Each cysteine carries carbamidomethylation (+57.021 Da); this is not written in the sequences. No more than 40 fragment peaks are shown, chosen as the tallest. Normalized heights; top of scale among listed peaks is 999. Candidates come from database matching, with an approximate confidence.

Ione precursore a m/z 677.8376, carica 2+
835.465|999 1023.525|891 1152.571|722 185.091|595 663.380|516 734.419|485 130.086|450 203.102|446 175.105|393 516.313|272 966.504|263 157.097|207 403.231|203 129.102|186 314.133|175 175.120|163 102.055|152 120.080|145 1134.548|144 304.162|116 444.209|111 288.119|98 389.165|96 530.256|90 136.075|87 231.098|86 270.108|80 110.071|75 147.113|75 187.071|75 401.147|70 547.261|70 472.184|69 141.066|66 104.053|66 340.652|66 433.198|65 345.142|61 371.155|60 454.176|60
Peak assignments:
175.120 y1
304.162 y2
403.231 y3
516.313 y4
663.380 y5
734.419 y6
835.465 y7
966.504 y8
1023.525 y9
1152.571 y10
203.102 b2
389.165 b4
1134.548 y10-18
185.091 b2-18
314.133 b3-18
371.155 b4-18
175.105 a2
187.071 internal-EG
231.098 internal-TE
270.108 internal-TEG-18
288.119 internal-TEG
102.055 imm E
104.053 imm M
120.080 imm F
Peptide: TTEGMTAFIVER
How sure: secure
Modifications: none
Formula: C58H95N15O20S
Monoisotopic mass: 1353.6599 Da
Explained intensity: 80%
Backbone bonds with an ion: 10 of 11
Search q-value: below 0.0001
Protein's organism: Bacillus atrophaeus

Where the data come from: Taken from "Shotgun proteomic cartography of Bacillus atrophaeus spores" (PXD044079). The biological material was derived from Bacillus atrophaeus ATCC 9372. Sample details: strain: ATCC 9372; material: spores; extract: SDS-PAGE single band, trypsin digest. Cleaved with trypsin. What were the spectra measured on? Q Exactive HF.